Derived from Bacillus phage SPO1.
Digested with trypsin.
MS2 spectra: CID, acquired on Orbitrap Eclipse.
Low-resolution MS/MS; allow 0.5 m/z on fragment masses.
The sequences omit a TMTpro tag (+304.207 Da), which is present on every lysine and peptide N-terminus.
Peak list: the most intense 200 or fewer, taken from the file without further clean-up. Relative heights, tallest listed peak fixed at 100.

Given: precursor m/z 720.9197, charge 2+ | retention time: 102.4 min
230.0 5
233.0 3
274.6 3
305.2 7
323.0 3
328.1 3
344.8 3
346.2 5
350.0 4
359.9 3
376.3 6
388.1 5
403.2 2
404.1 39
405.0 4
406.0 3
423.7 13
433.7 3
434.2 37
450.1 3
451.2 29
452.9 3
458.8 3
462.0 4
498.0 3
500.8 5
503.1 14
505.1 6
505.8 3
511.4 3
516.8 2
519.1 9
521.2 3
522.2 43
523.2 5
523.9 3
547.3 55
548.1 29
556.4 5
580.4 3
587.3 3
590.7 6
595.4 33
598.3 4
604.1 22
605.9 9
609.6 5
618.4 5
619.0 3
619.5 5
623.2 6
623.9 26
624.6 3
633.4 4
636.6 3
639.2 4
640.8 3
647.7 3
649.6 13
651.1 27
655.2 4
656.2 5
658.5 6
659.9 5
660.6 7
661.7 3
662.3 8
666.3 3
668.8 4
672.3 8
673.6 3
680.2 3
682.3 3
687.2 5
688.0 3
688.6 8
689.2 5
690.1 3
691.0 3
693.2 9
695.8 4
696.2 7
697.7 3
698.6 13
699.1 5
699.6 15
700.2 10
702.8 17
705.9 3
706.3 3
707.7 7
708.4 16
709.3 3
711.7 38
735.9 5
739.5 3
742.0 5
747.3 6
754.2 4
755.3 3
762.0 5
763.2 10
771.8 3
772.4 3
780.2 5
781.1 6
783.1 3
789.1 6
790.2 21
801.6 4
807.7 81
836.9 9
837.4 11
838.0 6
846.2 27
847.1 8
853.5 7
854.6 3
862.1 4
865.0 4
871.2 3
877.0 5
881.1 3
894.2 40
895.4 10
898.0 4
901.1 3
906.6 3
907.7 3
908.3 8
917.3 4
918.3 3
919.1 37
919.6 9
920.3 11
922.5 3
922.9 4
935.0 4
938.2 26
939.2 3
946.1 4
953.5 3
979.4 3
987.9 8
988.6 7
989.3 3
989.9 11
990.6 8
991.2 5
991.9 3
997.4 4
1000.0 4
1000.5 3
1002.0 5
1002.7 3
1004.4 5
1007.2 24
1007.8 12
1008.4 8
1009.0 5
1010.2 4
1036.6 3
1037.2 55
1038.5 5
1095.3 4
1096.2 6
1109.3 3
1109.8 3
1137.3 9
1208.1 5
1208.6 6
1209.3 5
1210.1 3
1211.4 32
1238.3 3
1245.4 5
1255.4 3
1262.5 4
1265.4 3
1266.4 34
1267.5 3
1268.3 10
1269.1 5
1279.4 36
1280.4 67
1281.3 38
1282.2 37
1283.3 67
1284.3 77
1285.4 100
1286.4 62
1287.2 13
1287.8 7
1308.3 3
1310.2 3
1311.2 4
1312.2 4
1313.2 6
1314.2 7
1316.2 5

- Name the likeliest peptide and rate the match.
  ELGWEAK, very strong

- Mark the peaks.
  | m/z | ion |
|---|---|
| 547.3 | b2 |
| 522.2 | y2 |
| 894.2 | y5 |
| 711.7 | precursor-H2O²⁺ |
| 434.2 | b1 |
| 919.1 | b5 |
| 451.2 | y1 |
| 651.1 | y3 |
| 1007.2 | y6 |
| 604.1 | b3 |
| 790.2 | b4 |
| 837.4 | y4 |
| 519.1 | a2 |
| 523.2 | y2 M+1 |

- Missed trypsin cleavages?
  Zero.